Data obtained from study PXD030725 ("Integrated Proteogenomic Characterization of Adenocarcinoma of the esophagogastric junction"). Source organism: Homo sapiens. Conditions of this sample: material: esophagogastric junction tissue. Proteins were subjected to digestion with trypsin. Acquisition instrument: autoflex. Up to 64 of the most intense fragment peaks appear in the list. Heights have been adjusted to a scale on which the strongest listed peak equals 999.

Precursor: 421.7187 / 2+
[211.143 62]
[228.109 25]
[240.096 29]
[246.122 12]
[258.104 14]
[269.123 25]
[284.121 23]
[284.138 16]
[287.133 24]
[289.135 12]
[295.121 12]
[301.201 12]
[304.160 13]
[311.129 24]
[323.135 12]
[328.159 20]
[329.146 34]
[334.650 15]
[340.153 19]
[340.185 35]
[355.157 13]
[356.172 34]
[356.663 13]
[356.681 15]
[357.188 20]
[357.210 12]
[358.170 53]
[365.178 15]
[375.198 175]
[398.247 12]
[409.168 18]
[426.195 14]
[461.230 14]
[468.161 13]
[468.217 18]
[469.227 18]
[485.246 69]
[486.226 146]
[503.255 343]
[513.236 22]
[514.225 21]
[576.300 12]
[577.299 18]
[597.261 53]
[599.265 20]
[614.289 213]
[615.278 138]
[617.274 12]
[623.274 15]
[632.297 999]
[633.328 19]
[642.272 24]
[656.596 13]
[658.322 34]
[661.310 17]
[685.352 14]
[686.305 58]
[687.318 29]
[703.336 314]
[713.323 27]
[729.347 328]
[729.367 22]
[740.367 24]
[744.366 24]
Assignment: [Delta:H(2)C(2)]-LAEQAER - 0.85
Explained intensity: 65%
Bond coverage: 5 of 6
Observed mass: 841.423 Da
Stretches of unproven order: E6-R7
Annotated peaks: b2 211.143; y2-NH3 287.133; y2 304.160; internal AEQ 329.146; b3 340.185; y3-H2O 357.188; y3-NH3 358.170; y3 375.198; y4-H2O 485.246; y4-NH3 486.226; y4 503.255; y5-H2O 614.289; y5 632.297; y6-NH3 686.305; y6 703.336